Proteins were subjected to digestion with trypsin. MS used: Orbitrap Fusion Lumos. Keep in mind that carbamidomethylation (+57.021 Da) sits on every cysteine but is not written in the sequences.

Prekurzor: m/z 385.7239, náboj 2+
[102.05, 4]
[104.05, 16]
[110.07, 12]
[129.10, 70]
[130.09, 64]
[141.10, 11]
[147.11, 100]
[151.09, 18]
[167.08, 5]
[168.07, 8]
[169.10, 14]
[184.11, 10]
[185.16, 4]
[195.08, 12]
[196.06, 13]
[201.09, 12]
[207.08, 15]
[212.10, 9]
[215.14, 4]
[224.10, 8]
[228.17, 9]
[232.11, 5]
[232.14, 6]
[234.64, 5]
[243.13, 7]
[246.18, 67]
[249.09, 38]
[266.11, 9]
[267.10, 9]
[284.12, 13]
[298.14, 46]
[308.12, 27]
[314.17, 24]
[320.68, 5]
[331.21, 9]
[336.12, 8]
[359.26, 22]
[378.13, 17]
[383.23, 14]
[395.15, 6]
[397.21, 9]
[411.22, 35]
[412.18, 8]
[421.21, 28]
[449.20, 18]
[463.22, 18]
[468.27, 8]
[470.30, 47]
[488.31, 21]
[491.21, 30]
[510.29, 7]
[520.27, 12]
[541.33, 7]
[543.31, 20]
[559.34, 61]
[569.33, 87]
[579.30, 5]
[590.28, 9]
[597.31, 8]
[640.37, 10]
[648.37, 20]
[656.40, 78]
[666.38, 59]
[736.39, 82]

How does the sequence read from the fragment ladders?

The precursor is at m/z 385.7239, its charge is 2+, and its neutral mass is 769.433 Da.

Take water plus a proton (19.018) as the start and read the y series from the C-terminus:
y1 147.11: +128.09 = K
y2 246.18: +99.07 = V
y3 359.26: +113.08 = L/I
y4 488.31: +129.05 = E
y5 559.34: +71.03 = A
y6 656.40: +97.06 = P
Difference between MH+ and the last y ion: 114.04 = N

It matches NPAEIVK, which is 769.433 Da by calculation. Note that the steps do not separate L from I.

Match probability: 99%
Fragment assignments: 102.05 -> immonium E, 129.10 -> y1-H2O, 130.09 -> y1-NH3, 147.11 -> y1, 184.11 -> a2, 195.08 -> b2-NH3, 212.10 -> b2, 228.17 -> y2-H2O, 246.18 -> y2, 266.11 -> b3-NH3, 298.14 -> PAE internal, 314.17 -> AEI internal, 359.26 -> y3, 395.15 -> b4-NH3, 411.22 -> PAEI internal, 470.30 -> y4-H2O, 488.31 -> y4, 510.29 -> PAEIV internal, 541.33 -> y5-H2O, 559.34 -> y5, 656.40 -> y6